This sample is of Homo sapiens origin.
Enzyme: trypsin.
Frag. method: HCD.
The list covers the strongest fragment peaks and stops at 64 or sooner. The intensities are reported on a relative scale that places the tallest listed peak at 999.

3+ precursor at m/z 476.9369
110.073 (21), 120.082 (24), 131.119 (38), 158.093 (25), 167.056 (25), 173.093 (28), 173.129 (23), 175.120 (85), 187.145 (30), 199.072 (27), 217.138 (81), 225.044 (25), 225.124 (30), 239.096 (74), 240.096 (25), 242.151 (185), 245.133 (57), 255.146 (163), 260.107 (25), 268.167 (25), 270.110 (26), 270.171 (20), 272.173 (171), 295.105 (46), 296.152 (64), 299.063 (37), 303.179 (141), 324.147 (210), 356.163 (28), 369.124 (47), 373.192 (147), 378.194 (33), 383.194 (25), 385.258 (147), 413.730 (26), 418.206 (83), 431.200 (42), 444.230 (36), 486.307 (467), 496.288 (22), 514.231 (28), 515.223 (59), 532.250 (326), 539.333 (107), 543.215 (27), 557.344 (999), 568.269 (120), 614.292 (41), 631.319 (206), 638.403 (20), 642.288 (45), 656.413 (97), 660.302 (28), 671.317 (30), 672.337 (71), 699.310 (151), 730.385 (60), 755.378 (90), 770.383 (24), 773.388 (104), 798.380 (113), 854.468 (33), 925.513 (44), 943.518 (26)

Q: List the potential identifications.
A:
  IQMLADTVATLPR [secure, 99%]

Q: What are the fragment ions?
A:
m/z 158.09: y1-NH3
m/z 173.09: internal AT
m/z 175.12: y1
m/z 217.14: internal ML-CO
m/z 225.12: b2-NH3
m/z 242.15: b2
m/z 245.13: internal ML
m/z 255.15: y2-NH3
m/z 260.11: internal QM
m/z 270.17: y5-H2O(2+)
m/z 272.17: y2
m/z 356.16: b3-NH3
m/z 373.19: b3
m/z 385.26: y3
m/z 431.20: internal MLAD
m/z 444.23: internal QMLA
m/z 486.31: y4
m/z 539.33: y5-H2O
m/z 557.34: y5
m/z 638.40: y6-H2O
m/z 656.41: y6
m/z 672.34: b6
m/z 755.38: b7-H2O
m/z 773.39: b7
m/z 925.51: y9-H2O
m/z 943.52: y9

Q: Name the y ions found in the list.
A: y1, y2, y3, y4, y5, y6 and y9.

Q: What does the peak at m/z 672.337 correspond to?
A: At m/z 672.337 the ion is b6, which denotes the first 6 residues (IQMLAD), charge 1+.

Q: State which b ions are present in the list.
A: b2, b3, b6 and b7.